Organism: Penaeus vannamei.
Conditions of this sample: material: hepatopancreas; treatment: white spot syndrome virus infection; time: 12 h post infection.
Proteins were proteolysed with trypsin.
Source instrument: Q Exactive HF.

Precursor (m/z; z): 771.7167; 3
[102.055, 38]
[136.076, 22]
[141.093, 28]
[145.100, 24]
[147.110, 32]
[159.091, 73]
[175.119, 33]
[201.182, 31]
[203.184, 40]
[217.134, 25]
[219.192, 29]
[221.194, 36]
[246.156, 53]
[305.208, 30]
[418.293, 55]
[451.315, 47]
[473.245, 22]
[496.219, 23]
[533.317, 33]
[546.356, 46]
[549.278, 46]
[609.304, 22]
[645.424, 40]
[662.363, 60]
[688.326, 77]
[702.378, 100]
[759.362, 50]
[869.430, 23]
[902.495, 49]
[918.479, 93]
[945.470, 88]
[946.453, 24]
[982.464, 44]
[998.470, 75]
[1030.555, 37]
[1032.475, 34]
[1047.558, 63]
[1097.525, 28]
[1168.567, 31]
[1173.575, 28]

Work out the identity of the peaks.
175.119 -> y1+ +R, 246.156 -> y2+ +A, 688.326 -> y6+, 759.362 -> y7+ +A, 1032.475 -> y9+ +SW, 869.430 -> b6+, 998.470 -> b7+ +E, 1168.567 -> b9+ +VA, 102.055 -> immonium E, 159.091 -> immonium W

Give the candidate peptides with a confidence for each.
[iTRAQ8plex]-FSSGGEEVALSWAPTEDAR
Est. probability: 99%

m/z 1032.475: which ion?
m/z 1032.475 is due to y9+, that is, the last 9 residues (SWAPTEDAR), charge 1+.

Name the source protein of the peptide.
Uncharacterized protein (C7M84_002116, A0A423TRU4), residues 590 to 608.